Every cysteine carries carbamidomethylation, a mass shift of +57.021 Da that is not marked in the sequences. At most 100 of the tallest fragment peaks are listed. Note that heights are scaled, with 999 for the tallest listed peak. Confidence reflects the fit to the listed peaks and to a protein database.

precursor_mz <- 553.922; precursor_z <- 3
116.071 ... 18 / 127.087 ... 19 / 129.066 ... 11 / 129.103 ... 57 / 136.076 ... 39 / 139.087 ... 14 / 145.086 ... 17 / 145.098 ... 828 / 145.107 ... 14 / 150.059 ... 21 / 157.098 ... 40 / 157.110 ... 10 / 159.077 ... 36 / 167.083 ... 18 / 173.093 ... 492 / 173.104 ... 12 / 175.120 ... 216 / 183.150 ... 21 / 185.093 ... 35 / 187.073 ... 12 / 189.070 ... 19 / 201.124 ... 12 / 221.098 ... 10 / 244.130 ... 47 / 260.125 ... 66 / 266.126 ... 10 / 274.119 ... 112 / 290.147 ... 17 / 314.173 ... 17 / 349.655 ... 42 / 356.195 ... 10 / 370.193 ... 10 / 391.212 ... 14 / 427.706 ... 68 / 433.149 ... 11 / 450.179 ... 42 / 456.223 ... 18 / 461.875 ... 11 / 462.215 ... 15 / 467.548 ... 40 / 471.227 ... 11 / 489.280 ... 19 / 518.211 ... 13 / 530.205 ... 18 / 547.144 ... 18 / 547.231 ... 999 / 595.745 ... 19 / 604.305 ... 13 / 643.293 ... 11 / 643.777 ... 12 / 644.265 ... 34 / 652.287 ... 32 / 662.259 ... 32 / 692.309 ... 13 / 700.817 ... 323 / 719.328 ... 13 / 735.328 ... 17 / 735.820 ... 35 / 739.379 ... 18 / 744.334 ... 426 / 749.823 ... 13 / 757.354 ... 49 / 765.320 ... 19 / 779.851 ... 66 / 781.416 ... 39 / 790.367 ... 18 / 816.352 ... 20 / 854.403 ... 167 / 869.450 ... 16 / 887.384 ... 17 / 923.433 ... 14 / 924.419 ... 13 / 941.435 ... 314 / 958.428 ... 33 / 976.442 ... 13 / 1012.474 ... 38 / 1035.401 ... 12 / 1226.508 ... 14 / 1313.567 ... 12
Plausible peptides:
1. TASPIRENEDPCDR (confidence 99%)
Modifications: only the fixed ones; Formula: C65H106N22O27S; Intensity explained: 73%; Cleavages seen: 11 of 13; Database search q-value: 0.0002; Protein match: Propionyl-CoA carboxylase beta chain, mitochondrial (NEMVEDRAFT_v1g188859, A7SED5); Position in protein: 292-305; Taxon: Nematostella vectensis; Precursor neutral mass: 1658.744 Da; Residues the ladder does not order: R6-N8
Labelled peaks: 175.120 = y1 | 290.147 = y2 | 450.179 = y3 | 547.231 = y4 | 274.119 = y4++ | 662.259 = y5 | 595.745 = y9++ | 652.287 = y10++ | 700.817 = y11++ | 467.548 = y11+++ | 744.334 = y12++ | 779.851 = y13++ | 173.093 = b2 | 260.125 = b3 | 869.450 = b8 | 157.110 = y1-H2O | 433.149 = y3-NH3 | 530.205 = y4-NH3 | 643.777 = y10-NH3++ | 692.309 = y11-NH3++ | 735.328 = y12-H2O++ | 735.820 = y12-NH3++ | 145.098 = a2 | 157.098 = int. SP-CO | 159.077 = int. AS | 167.083 = int. SP-H2O | 185.093 = int. SP | 739.379 = int. PIRENE

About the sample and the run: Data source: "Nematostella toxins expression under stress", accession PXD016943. Derived from Nematostella vectensis. Three female polyps per tube frozen in liquid nitrogen, lysed in 8 M urea/400 mM ammonium bicarbonate, centrifuged, BCA assay; 10 µg protein analysed by LC-MS/MS on Q Exactive Plus, label-free quantification, technical triplicates. Experimental condition: material: whole polyps (3 females pooled); strain: North Carolina population; treatment: control (20 °C, normal conditions). Cleavage enzyme: trypsin. MS2 fragmentation method: HCD.